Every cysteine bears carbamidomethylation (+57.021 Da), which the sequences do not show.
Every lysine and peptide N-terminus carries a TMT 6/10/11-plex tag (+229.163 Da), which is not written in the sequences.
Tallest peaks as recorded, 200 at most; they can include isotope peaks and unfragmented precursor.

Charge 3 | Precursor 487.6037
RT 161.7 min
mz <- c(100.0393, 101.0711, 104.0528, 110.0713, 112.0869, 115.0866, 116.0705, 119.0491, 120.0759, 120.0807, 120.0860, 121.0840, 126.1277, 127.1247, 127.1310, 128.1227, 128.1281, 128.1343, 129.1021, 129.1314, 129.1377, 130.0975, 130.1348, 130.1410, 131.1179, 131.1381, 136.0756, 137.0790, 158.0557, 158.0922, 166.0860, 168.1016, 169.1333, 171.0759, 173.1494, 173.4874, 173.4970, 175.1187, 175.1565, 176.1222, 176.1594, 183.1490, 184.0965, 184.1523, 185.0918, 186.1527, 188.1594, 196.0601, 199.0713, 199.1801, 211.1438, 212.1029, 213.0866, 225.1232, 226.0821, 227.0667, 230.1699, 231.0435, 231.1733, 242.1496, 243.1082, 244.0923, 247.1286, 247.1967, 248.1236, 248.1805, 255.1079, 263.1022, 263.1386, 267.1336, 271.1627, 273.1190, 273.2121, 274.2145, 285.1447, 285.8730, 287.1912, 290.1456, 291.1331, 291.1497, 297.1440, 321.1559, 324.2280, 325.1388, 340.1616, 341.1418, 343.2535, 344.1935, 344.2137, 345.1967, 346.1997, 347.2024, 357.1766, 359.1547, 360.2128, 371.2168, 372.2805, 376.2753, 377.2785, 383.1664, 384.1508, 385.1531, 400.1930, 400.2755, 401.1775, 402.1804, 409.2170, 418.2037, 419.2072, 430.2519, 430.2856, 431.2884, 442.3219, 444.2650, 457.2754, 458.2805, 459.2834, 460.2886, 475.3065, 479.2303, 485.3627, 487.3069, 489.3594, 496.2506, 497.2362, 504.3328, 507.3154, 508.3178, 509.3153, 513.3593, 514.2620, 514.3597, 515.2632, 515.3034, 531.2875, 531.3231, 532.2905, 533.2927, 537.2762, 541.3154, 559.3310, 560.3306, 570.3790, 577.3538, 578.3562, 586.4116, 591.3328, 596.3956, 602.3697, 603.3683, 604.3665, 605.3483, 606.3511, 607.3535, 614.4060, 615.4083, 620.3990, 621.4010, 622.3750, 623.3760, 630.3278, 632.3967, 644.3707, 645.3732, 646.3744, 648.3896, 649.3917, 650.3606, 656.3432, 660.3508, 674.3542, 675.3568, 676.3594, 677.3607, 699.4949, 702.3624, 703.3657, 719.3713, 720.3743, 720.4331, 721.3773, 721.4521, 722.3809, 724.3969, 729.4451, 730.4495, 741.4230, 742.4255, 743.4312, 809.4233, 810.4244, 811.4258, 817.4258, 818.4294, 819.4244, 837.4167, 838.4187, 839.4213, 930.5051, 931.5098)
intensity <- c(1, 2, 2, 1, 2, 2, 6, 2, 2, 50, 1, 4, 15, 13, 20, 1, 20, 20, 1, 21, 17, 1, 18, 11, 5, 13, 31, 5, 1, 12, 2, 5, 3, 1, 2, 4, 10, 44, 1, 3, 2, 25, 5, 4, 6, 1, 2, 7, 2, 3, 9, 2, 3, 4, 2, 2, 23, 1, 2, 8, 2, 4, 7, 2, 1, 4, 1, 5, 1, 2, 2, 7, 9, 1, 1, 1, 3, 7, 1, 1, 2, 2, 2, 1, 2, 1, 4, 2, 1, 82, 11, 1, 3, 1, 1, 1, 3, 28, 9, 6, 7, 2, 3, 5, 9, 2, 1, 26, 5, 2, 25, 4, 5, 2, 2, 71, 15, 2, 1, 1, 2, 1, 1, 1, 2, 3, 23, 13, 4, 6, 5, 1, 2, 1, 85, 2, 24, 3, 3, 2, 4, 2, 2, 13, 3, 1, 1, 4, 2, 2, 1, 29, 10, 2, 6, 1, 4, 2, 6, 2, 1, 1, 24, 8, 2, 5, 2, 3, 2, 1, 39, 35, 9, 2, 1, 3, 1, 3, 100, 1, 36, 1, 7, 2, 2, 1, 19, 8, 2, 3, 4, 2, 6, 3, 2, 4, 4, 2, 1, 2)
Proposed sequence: DLFDPIIQDR (confident)
Modified residues: only the fixed ones; Formula: C63[13C]4H106N15[15N]O20; Monoisotopic mass: 1459.7874 Da; Share of listed intensity explained: 68%; Bonds covered: 9 of 9; Protein's organism: Sus scrofa; Order taken from the database: none
Identified fragments: 175.12 (y1); 290.15 (y2); 418.20 (y3); 531.29 (y4); 644.37 (y5); 741.42 (y6); 371.22 (y6++); 345.20 (b1); 458.28 (b2); 605.35 (b3); 720.37 (b4); 817.43 (b5); 930.51 (b6); 158.09 (y1-NH3); 273.12 (y2-NH3); 400.19 (y3-H2O); 401.18 (y3-NH3); 514.26 (y4-NH3); 724.40 (y6-NH3); 702.36 (b4-H2O); 430.29 (a2); 577.35 (a3); 183.15 (internal PI-CO); 185.09 (internal DP-CO); 211.14 (internal PI); 213.09 (internal DP); 242.15 (internal IQ); 244.09 (internal QD); 263.10 (internal FD); 324.23 (internal PII); 357.18 (internal IQD); 101.07 (Q immonium); 112.09 (R-NH3 immonium); 120.08 (F immonium); 230.17 (tag ion); 126.13 (tag reporter); 127.12 (tag reporter); 127.13 (tag reporter); 128.12 (tag reporter); 128.13 (tag reporter); 128.13 (tag reporter); 129.13 (tag reporter); 129.14 (tag reporter); 130.13 (tag reporter); 130.14 (tag reporter); 131.14 (tag reporter); 121.08 (F immonium isotope); 176.12 (y1 isotope); 184.15 (internal PI-CO isotope); 231.17 (tag ion isotope); 291.15 (y2 isotope); 346.20 (b1 isotope); 347.20 (b1 2nd isotope); 402.18 (y3-NH3 isotope); 419.21 (y3 isotope); 431.29 (a2 isotope); 459.28 (b2 isotope); 460.29 (b2 2nd isotope); 515.26 (y4-NH3 isotope); 532.29 (y4 isotope); 533.29 (y4 2nd isotope); 578.36 (a3 isotope); 606.35 (b3 isotope); 607.35 (b3 2nd isotope); 645.37 (y5 isotope); 646.37 (y5 2nd isotope); 703.37 (b4-H2O isotope); 721.38 (b4 isotope); 722.38 (b4 2nd isotope); 742.43 (y6 isotope); 743.43 (y6 2nd isotope); 818.43 (b5 isotope)

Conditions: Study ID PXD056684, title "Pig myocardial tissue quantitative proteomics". Organism: Sus scrofa domesticus. Sample details: strain: Large White; material: myocardial tissue. Proteins were digested with trypsin. How were the spectra acquired? On Orbitrap Fusion, using HCD.